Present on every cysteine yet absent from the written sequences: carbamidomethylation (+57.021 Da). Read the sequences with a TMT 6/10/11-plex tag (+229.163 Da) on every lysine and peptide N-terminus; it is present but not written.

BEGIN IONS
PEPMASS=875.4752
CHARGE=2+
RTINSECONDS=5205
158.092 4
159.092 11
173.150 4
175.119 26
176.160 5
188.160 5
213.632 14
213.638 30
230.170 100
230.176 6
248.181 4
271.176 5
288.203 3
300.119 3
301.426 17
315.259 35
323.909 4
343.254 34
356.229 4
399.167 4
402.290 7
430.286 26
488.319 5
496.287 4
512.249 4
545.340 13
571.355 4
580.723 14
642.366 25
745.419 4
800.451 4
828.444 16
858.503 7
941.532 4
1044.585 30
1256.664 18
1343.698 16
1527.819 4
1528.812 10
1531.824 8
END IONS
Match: ISPDWISSM(ox)SIIR, secure
Molecular formula: C75[13C]4H129N18[15N]O23S
Calculated mass: 1748.9334 Da
Cleavages seen: 8 of 12
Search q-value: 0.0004
Neutral mass: 1748.936 Da
Stretches of unproven order: P3-D4, S7-M9, S10-I11
Peaks accounted for:
y1-NH3: 158.092
immonium W: 159.092
y1: 175.119
intact tag: 230.170
y2-NH3: 271.176
y2: 288.203
int(SPD): 300.119
a1: 315.259
b1: 343.254
int(PDW): 399.167
a2: 402.290
b2: 430.286
y4: 488.319
int(PDWI): 512.249
y5-CH4SO: 571.355
b4: 642.366
y7-CH4SO: 745.419
a5: 800.451
b5: 828.444
y8-CH4SO: 858.503
b6: 941.532
y9-CH4SO: 1044.585
y11-CH4SO: 1256.664
y12-CH4SO: 1343.698

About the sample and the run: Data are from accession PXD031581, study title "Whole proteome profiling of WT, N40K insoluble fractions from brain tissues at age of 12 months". The specimen is from Mus musculus. The sample: run type: fraction series; material: hippocampus; time: 12 months of age; extract: RIPA-insoluble fraction (8 M urea, 2% SDS); tmt mix: wild type and N40K transgenic; fraction: 34. Digestion enzyme: trypsin. MS2 spectra: HCD, acquired on Q Exactive HF.